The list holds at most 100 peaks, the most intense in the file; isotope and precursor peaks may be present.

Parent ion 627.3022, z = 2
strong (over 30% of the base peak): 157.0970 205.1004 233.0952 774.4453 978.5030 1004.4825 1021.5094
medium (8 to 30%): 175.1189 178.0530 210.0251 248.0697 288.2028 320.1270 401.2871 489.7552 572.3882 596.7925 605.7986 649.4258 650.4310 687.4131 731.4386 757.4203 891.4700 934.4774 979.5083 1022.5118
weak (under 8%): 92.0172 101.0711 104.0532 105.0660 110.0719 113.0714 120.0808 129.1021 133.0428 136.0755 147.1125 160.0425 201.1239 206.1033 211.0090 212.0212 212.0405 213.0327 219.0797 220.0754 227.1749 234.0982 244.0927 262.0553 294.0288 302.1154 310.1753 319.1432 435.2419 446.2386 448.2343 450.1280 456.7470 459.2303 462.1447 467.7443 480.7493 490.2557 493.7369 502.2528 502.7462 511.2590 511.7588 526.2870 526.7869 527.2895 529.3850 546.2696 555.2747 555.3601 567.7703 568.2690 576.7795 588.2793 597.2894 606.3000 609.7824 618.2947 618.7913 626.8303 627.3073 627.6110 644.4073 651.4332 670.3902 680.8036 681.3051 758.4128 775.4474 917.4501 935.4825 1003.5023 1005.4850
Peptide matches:
  TMSC(+57.02)SDK(+43.01)ILR | good, 90%
PTMs: carbamidomethylation on C4 and carbamylation on K7
Molecular formula: C49H88N16O18S2
Precursor mass error: -0.4 ppm
Measured neutral mass: 1252.590 Da
Residues whose order the peaks leave open: none
What each peak is:
205.10 a2
1021.51 y8
233.10 b2
1004.48 y8-NH3
774.45 y6
1022.51 y8 isotope
934.48 y7
175.12 y1
248.07 int(SC(+57.02))
288.20 y2
687.41 y5
757.42 y6-NH3
320.13 b3
401.29 y3
572.39 y4
917.45 y7-NH3
511.26 y8^2+
618.29 p-H2O^2+
502.75 y8-NH3^2+
467.74 y7^2+
1005.49 y8-NH3 isotope
775.45 y6 isotope
104.05 immonium M
935.48 y7 isotope
502.25 y8-H2O^2+
618.79 p-H2O^2+ isotope
670.39 y5-NH3
133.04 immonium C(cam)
206.10 a2 isotope
220.08 int(SC(+57.02)-CO)
302.12 b3-H2O
1003.50 y8-H2O
227.17 int(IL)
462.14 b4-H2O
576.78 y9^2+
568.27 y9-NH3^2+
511.76 y8^2+ isotope
234.10 b2 isotope
459.23 y7-NH3^2+
555.36 y4-NH3
567.77 y9-H2O^2+
450.13 int(SC(+57.02)SD)
219.08 int(MS)

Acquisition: Taxonomy: Homo sapiens. Transduced HEK-293T cells lysed in 1% NP-40; anti-FLAG or anti-MYC immunoprecipitation, urea wash and 8 M urea elution; LC-MS/MS on Q Exactive, searched as human isoforms database. Recorded for this sample: strain: HEK-293T; material: cells. Digested with trypsin. Precursors were fragmented using HCD; instrument: Q Exactive.